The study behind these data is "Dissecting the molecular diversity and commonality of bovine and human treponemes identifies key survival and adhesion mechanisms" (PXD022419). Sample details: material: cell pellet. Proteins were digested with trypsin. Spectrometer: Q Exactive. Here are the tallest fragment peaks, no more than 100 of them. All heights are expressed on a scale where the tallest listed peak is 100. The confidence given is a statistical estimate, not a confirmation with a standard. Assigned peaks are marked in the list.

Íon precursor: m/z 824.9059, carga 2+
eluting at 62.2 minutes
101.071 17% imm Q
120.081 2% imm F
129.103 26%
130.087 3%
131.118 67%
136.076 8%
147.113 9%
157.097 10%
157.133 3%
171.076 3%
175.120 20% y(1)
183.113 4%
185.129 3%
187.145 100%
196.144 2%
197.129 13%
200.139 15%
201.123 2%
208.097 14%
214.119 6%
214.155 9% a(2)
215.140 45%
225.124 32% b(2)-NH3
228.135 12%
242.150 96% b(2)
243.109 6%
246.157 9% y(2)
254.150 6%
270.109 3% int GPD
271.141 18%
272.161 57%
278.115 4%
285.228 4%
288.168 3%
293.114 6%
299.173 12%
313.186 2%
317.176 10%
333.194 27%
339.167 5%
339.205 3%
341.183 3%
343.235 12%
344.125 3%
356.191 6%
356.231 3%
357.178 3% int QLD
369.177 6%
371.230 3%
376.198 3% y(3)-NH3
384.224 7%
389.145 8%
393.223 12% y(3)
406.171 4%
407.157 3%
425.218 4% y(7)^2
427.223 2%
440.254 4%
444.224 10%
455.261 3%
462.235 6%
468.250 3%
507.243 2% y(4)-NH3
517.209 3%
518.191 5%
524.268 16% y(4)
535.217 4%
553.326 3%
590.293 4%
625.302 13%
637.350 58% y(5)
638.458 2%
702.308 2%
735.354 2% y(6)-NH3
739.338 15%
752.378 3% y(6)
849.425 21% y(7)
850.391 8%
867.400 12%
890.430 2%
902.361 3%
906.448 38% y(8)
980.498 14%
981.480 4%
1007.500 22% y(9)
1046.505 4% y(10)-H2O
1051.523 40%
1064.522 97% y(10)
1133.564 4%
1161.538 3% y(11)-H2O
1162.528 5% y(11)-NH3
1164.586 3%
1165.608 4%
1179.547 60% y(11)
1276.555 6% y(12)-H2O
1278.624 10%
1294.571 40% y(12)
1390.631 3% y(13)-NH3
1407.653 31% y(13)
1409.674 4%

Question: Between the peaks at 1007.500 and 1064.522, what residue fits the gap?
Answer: A difference of 57.022 is observed; it matches glycine (G), residue mass 57.021.

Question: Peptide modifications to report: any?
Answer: Yes, this peptide carries deamidation on N5.

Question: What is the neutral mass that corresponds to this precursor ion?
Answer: Neutral mass: 1647.797 Da; formula: (m/z − 1.00728) × 2.

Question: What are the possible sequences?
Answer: LQLDN(+0.98)GTGPDLMFAR
Probability: 99%

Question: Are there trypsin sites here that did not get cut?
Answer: No.